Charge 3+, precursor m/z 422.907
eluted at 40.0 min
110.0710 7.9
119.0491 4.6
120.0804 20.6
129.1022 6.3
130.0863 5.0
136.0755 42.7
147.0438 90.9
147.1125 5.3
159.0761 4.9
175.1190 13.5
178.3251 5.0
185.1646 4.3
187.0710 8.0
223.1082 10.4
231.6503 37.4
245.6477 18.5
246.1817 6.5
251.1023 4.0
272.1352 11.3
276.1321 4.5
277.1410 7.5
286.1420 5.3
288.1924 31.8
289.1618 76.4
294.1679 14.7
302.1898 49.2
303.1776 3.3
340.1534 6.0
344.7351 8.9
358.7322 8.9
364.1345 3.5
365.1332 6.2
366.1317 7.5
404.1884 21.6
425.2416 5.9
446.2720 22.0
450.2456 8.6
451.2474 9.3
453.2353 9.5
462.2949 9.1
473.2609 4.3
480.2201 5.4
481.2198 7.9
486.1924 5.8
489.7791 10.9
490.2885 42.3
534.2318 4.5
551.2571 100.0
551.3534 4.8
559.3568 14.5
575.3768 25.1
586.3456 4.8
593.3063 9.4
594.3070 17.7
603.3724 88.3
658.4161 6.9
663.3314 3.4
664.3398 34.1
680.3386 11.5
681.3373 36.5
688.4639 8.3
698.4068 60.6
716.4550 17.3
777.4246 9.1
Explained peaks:
110.0710,imm(H)
120.0804,imm(F)
175.1190,y1
245.6477,b4^2
272.1352,y2-NH3
276.1321,y4^2
277.1410,b2-NH3
289.1618,y2
294.1679,b2
302.1898,b5^2
358.7322,b6^2
404.1884,y3
462.2949,a4
473.2609,b4-NH3
489.7791,b8^2
490.2885,b4
534.2318,y4-NH3
551.2571,y4
575.3768,a5
586.3456,b5-NH3
603.3724,b5
664.3398,y5
688.4639,a6
716.4550,b6
777.4246,y6
Top hit: HRPVLIFDNR
Confidence: almost certain
Next best: none
Modifications: none; Bond coverage: 7 of 9; Neutral mass: 1265.699 Da; Stretches of unproven order: H1-R2, P3-V4

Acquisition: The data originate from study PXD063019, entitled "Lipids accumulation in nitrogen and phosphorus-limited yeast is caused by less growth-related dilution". Organisms in this study: Yarrowia lipolytica and Rhodotorula toruloides. The sample: strain: IFO0880; material: cells; method: label-free data-dependent acquisition, Orbitrap Fusion Lumos. Proteolytic enzyme: trypsin. Fragmentation was carried out by HCD.